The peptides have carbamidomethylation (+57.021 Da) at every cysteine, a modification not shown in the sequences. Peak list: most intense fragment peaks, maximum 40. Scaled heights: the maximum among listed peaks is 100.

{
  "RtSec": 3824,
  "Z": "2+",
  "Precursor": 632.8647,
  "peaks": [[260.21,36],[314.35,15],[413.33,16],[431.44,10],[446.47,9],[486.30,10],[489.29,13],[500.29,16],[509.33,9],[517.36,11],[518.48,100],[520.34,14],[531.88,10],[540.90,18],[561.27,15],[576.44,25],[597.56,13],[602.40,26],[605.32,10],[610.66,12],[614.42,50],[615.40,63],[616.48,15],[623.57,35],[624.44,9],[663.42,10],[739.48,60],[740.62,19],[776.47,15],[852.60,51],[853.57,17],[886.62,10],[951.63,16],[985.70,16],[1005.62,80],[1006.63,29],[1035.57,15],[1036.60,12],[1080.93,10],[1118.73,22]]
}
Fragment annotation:
260.21 y2
314.35 b3
413.33 b4
489.29 y4
540.90 y9++
576.44 y10++
602.40 y5
623.57 prec-H2O++
663.42 b6
739.48 y6
740.62 y6 M+1
776.47 b7
852.60 y7
853.57 y7 M+1
951.63 y8
1005.62 b9
1006.63 b9 M+1
1118.73 b10
Leading candidate: IAEVLHINDLK
ID confidence: 99%
Modified residues: none | Precursor error: -3.0 ppm | Explained intensity: 54% | Bonds covered: 9 of 10 | Protein match: Large ribosomal subunit protein bL25 (rplY, Q1D293) | Neutral mass: 1263.715 Da | Order taken from the database: N8-D9

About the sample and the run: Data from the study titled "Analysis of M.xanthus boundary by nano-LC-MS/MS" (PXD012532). Sample organism: Myxococcus xanthus DK 1622. The sample: strain: DK1622; material: colony cells from interaction zone; medium: CTT agar (1.5%); pairing: wild type with wild type (non-boundary); genotype: wild type. Enzyme: trypsin. Spectra were acquired by CID fragmentation; the instrument was LTQ Orbitrap Velos. Fragment tolerance: 0.5 m/z.